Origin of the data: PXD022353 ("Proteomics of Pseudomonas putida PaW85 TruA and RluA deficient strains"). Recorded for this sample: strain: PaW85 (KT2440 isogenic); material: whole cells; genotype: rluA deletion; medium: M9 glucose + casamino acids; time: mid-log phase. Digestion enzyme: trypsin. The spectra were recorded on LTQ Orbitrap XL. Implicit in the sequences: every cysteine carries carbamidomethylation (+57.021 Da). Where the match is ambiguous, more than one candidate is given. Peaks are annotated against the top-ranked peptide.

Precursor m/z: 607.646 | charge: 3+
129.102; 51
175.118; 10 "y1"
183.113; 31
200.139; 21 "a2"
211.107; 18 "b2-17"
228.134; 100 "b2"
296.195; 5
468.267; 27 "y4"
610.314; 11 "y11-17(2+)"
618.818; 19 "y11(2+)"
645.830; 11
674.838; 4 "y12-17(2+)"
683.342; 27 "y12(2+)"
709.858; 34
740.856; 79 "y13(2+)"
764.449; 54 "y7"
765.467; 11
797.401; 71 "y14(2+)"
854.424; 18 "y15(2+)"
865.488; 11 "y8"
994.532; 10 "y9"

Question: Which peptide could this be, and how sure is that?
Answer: LNIDENQETPAKHGVR 99%